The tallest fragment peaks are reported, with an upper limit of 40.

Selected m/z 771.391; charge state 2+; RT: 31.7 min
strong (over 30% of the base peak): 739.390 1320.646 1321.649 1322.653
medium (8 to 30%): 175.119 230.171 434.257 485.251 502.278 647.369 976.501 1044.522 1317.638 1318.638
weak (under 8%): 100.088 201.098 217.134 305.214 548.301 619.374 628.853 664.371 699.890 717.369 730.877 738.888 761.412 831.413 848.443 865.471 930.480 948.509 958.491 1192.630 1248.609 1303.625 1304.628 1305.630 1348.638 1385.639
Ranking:
1. (tmtpro)-ENVNSQPFM(ox)R, almost certain
Elemental formula: C59[13C]7H105N17[15N]2O21S
Theoretical neutral mass: 1540.7629 Da
Explained intensity: 46%
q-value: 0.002
Observed mass: 1540.767 Da
Cleavage: one end was not made by the enzyme
Order not shown by the fragments: P7-M9
Assignments:
175.12  y(1)
305.21  cleaved tag
434.26  b(1)
502.28  y(4)-CH4SO
548.30  b(2)
619.37  a(3)
647.37  b(3)
717.37  y(6)-CH4SO
739.39  p-CH4SO^2
761.41  b(4)
831.41  b(5)-NH3
848.44  b(5)
930.48  y(8)-CH4SO
948.51  a(6)
958.49  b(6)-H2O
976.50  b(6)
1044.52  y(9)-CH4SO

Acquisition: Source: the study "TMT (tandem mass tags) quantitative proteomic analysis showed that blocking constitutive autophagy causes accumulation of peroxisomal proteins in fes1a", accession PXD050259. Taxonomy: Arabidopsis thaliana. The protease here was trypsin. Instrument used: Q Exactive HF. Fragmentation used: HCD.